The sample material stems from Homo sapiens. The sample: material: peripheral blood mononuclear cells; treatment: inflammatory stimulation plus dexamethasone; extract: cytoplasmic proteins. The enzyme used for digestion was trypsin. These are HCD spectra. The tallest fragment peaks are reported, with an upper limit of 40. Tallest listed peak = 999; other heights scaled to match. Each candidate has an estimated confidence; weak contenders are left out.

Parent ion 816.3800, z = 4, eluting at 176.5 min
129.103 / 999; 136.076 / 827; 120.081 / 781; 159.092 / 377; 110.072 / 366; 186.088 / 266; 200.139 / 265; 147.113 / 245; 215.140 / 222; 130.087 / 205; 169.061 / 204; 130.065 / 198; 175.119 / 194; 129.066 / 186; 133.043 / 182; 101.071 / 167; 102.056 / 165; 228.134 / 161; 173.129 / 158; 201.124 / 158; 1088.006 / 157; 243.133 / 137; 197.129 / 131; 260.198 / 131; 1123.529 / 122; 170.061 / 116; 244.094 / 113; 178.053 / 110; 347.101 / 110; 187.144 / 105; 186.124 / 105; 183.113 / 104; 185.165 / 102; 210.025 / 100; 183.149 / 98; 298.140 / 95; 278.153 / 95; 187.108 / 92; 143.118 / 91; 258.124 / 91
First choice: GQC[Carbamidomethyl]GENLAWASYDQTGKEVADRWYSEIK with an M+1 precursor, 60%
Labelled peaks:
* 101.071 = imm(Q)
* 102.056 = imm(E)
* 129.103 = y1-18
* 130.087 = y1-17
* 133.043 = imm(C(cam))
* 136.076 = imm(Y)
* 147.113 = y1
* 159.092 = imm(W)
* 169.061 = b2-17
* 186.088 = b2
* 260.198 = y2
* 347.101 = int. C[Carbamidomethyl]GE
* 1088.006 = y18^2
* 1123.529 = y19^2